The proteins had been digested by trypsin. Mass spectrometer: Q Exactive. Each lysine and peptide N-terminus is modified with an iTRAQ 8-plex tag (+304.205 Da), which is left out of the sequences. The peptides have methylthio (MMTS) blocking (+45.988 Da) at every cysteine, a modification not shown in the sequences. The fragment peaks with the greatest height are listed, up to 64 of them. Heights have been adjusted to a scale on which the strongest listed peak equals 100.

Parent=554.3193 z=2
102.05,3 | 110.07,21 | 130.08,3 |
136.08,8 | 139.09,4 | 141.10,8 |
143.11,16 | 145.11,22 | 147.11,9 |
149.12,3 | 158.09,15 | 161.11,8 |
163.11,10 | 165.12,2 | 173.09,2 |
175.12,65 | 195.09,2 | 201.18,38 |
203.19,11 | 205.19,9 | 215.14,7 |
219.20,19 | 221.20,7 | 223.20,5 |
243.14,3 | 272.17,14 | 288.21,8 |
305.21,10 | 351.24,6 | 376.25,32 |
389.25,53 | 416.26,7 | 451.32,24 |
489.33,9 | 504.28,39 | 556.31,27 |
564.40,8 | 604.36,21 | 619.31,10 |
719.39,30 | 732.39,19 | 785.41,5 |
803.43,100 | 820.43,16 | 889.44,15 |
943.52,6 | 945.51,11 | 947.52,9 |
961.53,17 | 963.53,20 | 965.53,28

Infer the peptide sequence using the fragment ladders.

At charge 2+, a precursor m/z of 554.3193 gives a neutral mass of 1106.624 Da.

Series: y; read from: C-terminus; start: water plus a proton (19.018):
y1 175.12: +156.10 = R
y2 288.21: +113.09 = L/I
y3 389.25: +101.04 = T
y4 504.28: +115.03 = D
y5 619.31: +115.03 = D
y6 732.39: +113.08 = L/I
Interval from the last y ion to the full peptide (MH+): 375.24 = A with the terminal +304.21

The b ladder begins at 1.007 (a proton) and is read from the N-terminus:
b1 376.25: +375.24 = A with the terminal +304.21
b2 489.33: +113.08 = L/I
b3 604.36: +115.03 = D
b4 719.39: +115.03 = D
b5 820.43: +101.04 = T
Interval from the last b ion to the full peptide (MH+ less H2O): 269.19 = a gap that could be L/I + R

The matching sequence is ALDDTLR, which has a calculated mass of 1106.624 Da. Telling L from I takes more than these masses.

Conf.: 99%
Fragment matches:
175.12,y1
389.25,y3
504.28,y4
376.25,b1
719.39,b4
604.36,b3
732.39,y6
820.43,b5
158.09,y1-NH3
305.21,whole tag
619.31,y5
489.33,b2
288.21,y2